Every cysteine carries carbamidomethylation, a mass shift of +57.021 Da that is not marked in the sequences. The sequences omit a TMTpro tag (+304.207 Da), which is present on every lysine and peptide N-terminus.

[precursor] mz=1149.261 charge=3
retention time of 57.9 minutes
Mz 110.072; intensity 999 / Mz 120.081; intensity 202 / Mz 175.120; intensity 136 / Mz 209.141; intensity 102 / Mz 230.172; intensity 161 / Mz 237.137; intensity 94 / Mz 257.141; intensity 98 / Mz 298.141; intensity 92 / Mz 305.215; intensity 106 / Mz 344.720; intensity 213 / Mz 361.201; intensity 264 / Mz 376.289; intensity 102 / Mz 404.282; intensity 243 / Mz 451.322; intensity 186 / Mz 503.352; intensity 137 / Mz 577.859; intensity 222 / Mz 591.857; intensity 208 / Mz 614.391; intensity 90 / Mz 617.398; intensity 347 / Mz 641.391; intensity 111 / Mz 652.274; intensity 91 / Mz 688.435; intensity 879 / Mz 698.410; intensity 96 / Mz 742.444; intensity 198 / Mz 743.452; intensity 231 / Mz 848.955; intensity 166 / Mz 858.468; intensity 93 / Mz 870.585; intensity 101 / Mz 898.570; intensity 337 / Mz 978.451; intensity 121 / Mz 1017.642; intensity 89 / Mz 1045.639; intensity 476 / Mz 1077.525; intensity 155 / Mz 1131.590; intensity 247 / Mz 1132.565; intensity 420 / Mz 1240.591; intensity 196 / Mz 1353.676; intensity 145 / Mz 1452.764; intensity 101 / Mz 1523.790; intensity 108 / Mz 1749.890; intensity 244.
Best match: VVNAPIFHVNADDPEAVIYVCSVAAEWR, very strong
Modifications: only the fixed ones; Molecular formula: C150[13C]7H238N38[15N]2O45S; Calculated monoisotopic mass: 3444.7461 Da; Explained intensity: 78%; Bonds covered: 18 of 27; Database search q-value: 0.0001; Protein: 2-oxoglutarate dehydrogenase-like, mitochondrial (Ogdhl, E9Q7L0); Location: 473-500; Species: Mus musculus; Precursor neutral mass: 3444.761 Da
Matched peaks:
| m/z | ion |
|---|---|
| 110.07 | imm. H |
| 120.08 | imm. F |
| 175.12 | y_1 |
| 209.14 | int HV-CO |
| 237.14 | int HV |
| 298.14 | int PEA |
| 305.22 | tag ion |
| 361.20 | y_2 |
| 376.29 | a_1 |
| 404.28 | b_1 |
| 503.35 | b_2 |
| 591.86 | b_8++ |
| 617.40 | b_3 |
| 641.39 | b_9++ |
| 688.44 | b_4 |
| 698.41 | b_10++ |
| 848.96 | b_13++ |
| 898.57 | b_6 |
| 978.45 | y_8 |
| 1017.64 | a_7 |
| 1045.64 | b_7 |
| 1077.53 | y_9 |
| 1132.57 | y_20++ |
| 1240.59 | y_10 |
| 1353.68 | y_11 |
| 1452.76 | y_12 |
| 1523.79 | y_13 |
| 1749.89 | y_15 |

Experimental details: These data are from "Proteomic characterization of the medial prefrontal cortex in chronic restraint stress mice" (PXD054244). Source organism: Mus musculus. Experimental condition: material: medial prefrontal cortex. The digest was prepared with trypsin. The instrument was Orbitrap Fusion Lumos.